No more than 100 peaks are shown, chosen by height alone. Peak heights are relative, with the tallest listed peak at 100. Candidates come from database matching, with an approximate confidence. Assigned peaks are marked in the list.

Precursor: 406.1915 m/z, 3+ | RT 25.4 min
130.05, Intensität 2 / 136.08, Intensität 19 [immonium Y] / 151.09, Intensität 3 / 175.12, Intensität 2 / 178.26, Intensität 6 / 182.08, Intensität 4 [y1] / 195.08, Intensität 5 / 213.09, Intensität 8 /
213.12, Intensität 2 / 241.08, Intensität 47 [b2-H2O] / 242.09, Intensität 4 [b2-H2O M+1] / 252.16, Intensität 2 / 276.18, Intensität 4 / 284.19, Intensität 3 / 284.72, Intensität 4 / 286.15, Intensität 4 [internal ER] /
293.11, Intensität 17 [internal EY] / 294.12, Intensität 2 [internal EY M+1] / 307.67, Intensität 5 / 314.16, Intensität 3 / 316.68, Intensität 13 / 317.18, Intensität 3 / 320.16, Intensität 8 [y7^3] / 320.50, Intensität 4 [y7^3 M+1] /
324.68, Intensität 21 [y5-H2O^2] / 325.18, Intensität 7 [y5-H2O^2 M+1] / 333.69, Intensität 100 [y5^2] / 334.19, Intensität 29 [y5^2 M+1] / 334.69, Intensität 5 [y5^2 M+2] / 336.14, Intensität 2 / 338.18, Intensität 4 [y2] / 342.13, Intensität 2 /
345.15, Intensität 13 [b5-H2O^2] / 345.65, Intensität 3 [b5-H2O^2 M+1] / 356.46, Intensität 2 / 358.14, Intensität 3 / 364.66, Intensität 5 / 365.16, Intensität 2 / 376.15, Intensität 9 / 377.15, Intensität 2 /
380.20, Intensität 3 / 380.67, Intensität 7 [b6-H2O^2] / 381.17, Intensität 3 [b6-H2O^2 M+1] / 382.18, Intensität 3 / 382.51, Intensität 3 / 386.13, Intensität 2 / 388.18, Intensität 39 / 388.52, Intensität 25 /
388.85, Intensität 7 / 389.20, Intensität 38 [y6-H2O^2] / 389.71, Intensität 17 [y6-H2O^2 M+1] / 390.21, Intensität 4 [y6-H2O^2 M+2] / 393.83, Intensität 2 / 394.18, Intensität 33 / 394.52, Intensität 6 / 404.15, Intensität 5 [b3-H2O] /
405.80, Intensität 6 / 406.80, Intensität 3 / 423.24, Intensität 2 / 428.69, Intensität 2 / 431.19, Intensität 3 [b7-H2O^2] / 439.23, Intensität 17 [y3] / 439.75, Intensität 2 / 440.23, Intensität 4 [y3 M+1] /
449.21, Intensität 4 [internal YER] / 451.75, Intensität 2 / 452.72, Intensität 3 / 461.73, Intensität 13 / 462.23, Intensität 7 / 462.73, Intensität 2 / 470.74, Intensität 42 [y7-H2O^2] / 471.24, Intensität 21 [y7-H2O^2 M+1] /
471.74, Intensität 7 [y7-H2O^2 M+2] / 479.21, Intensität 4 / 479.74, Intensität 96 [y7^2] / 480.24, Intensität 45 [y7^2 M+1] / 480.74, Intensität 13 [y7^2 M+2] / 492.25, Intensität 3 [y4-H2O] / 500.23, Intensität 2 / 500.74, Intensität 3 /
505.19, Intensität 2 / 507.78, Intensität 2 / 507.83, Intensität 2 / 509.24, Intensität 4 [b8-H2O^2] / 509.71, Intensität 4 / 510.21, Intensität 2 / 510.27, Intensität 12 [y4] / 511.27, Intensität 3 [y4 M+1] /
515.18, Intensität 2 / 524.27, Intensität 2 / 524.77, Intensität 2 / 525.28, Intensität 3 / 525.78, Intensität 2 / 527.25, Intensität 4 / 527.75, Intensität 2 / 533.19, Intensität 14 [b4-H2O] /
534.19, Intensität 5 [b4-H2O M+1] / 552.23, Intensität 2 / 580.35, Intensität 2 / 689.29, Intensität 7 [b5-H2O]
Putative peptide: EEYERATRY
Confidence: confident, 99%
Competing matches: none
Elemental formula: C52H77N15O19 | Theoretical neutral mass: 1215.5520 Da | Bonds covered: 6 of 8 | Measured neutral mass: 1215.553 Da | Stretches of unproven order: Y3-E4

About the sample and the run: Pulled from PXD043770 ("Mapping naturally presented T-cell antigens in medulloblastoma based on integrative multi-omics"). Sampled organism(s): Homo sapiens. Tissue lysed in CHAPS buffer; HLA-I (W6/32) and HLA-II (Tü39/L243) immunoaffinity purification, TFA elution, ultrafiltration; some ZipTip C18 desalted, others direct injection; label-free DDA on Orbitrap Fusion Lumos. Peptides analyzed as is, no protease digest. MS/MS on Orbitrap Fusion Lumos, fragmentation by CID.